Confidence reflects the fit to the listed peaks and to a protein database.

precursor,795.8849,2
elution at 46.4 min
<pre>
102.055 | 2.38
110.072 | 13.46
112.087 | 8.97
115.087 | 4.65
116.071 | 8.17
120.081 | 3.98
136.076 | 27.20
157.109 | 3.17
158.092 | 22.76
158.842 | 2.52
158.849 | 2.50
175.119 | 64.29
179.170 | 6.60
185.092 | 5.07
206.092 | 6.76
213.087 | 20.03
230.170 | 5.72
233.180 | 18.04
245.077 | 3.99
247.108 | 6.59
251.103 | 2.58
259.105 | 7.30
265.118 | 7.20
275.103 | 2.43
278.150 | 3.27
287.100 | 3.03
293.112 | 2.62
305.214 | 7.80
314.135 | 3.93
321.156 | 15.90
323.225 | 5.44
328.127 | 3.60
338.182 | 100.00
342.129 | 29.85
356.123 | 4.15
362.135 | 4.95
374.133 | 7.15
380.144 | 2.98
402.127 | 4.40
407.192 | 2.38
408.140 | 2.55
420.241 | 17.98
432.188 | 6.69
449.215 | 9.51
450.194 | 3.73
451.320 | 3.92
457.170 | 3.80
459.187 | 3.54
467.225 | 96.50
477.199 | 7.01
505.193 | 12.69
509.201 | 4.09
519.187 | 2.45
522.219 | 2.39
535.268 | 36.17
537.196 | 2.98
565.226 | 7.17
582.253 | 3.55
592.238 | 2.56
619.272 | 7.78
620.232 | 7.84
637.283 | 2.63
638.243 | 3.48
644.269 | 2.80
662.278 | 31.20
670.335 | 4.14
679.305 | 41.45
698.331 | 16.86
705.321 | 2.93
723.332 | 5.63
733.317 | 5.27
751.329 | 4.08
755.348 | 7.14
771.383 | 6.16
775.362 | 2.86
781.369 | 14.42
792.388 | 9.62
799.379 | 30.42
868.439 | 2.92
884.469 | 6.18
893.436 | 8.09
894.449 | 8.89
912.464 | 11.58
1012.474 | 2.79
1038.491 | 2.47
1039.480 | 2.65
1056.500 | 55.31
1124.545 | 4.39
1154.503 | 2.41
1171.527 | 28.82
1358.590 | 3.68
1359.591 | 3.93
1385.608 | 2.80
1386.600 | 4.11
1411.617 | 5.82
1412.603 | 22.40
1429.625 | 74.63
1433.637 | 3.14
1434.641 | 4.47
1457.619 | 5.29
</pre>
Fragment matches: y1 at 175.119, y2 at 338.182, y3 at 467.225, y4 at 582.253, y5 at 679.305, y6 at 792.388, y7 at 893.436, y8 at 1056.500, y9 at 1171.527, b1 at 420.241, b2 at 535.268, b3 at 698.331, b4 at 799.379, b5 at 912.464, b7 at 1124.545, y1-H2O at 157.109, y1-NH3 at 158.092, y2-NH3 at 321.156, y3-H2O at 449.215, y3-NH3 at 450.194, y4-NH3 at 565.226, y5-NH3 at 662.278, y6-NH3 at 775.362, y8-H2O at 1038.491, y8-NH3 at 1039.480, y9-NH3 at 1154.503, b4-H2O at 781.369, b5-H2O at 894.449, a3 at 670.335, a4 at 771.383, a5 at 884.469, internal-PD-CO at 185.092, internal-PD at 213.087, internal-DE at 245.077, internal-YT-H2O at 247.108, internal-YT at 265.118, internal-EY-H2O at 275.103, internal-EY at 293.112, internal-PDE at 342.129, internal-DYT-H2O at 362.135, internal-DYT at 380.144, internal-DEY at 408.140, internal-PDEY at 505.193, imm E at 102.055, imm R-NH3 at 112.087, imm Y at 136.076, cleaved tag at 305.214
Potential peptides:
1. (tmtpro)-DDYTIPDEYR (confident, 99%)
Elemental formula: C64[13C]7H104N14[15N]2O25 | Calculated mass: 1589.7534 Da | Error: +1.2 ppm | Intensity explained: 70% | Bonds covered: 9 of 9 | Organism: Homo sapiens | Neutral mass: 1589.755 Da | Residues whose order the peaks leave open: none

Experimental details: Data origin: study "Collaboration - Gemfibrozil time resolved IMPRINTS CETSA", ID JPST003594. This sample is of Homo sapiens origin. Experimental condition: strain: PC3; fraction: 18. enzyme=trypsin. Tandem mass spectra were obtained on Q Exactive by means of HCD fragmentation.